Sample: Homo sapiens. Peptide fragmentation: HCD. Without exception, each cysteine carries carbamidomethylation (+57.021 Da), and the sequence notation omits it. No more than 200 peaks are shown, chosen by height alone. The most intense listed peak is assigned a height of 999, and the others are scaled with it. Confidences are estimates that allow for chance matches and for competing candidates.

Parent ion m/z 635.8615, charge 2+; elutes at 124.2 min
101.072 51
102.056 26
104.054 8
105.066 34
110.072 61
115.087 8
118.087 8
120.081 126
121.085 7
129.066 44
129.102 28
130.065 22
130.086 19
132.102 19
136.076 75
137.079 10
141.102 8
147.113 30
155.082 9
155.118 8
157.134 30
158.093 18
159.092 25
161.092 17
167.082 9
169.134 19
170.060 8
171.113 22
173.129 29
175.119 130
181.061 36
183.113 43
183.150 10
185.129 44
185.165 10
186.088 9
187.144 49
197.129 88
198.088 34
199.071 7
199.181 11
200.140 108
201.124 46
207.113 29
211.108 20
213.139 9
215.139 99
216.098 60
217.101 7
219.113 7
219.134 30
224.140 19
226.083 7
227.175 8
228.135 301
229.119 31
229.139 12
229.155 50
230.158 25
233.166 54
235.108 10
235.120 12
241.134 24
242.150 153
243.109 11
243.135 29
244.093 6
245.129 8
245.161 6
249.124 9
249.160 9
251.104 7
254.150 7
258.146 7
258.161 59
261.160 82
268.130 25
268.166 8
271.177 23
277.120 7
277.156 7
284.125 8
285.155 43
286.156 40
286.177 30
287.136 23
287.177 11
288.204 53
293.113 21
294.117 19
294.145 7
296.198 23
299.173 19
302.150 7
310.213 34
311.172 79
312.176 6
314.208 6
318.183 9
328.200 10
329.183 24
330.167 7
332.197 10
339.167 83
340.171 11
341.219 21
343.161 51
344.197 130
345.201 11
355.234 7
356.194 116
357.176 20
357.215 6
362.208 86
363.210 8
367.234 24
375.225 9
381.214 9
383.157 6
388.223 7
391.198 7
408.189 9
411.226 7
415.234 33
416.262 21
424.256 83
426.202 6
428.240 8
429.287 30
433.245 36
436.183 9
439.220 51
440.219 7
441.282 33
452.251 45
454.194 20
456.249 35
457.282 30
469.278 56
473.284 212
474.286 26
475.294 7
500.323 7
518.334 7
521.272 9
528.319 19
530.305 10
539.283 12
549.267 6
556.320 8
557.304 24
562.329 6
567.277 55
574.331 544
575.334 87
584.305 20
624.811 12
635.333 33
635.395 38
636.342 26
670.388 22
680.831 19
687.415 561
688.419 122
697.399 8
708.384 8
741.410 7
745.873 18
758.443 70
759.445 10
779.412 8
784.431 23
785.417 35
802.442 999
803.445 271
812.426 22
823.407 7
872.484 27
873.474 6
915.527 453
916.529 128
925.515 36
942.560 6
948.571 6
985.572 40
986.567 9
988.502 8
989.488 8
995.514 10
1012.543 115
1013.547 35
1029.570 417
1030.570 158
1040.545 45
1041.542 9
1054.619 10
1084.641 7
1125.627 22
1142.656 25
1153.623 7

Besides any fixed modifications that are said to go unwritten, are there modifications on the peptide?
No, there is none to report.

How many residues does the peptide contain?
The peptide has 12 residues.

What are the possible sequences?
#1 GALNLDITGQLR (99%)

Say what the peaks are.
y7 at 802.442 | y6 at 687.415 | y5 at 574.331 | y8 at 915.527 | y9 at 1029.570 | internal LN at 228.135 | y7 iso1 at 803.445 | y4 at 473.284 | y9 iso1 at 1030.570 | b3 at 242.150 | y1 at 175.119 | y8 iso1 at 916.529 | y6 iso1 at 688.419 | b4 at 356.194 | y9-NH3 at 1012.543 | internal LN-CO at 200.140 | internal IT at 215.139 | internal IT-H2O at 197.129 | y5 iso1 at 575.334 | b4-NH3 at 339.167 | b5 at 469.278 | b6-NH3 at 567.277 | y2 at 288.204 | internal NLD at 343.161 | a2 at 101.072 | internal IT-CO at 187.144 | internal LD-CO at 201.124 | b5-NH3 at 452.251 | b2 at 129.066 | internal AL at 185.129 | y9-NH3 iso1 at 1013.547 | y7-NH3 at 785.417 | internal LNLD at 456.249 | a5 at 441.282 | internal LD at 229.119 | internal AL-CO at 157.134 | y4 iso1 at 474.286 | y10 at 1142.656 | y5-NH3 at 557.304 | y7-H2O at 784.431 | internal TGQ at 287.136 | y2-NH3 at 271.177 | y10-NH3 at 1125.627 | y6-NH3 at 670.388 | internal LNL at 341.219 | y3 at 416.262 | b6 at 584.305 | internal ALN at 299.173 | b3-H2O at 224.140 | y1-NH3 at 158.093 | internal LN iso1 at 229.139 | b4-NH3 iso1 at 340.171 | a4 at 328.200 | internal GQ at 186.088 | y5-H2O at 556.320 | internal DIT at 330.167 | y4 iso2 at 475.294

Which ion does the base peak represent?
The peak at m/z 802.442 comes from y7, that is, the last 7 residues (DITGQLR), charge 1+.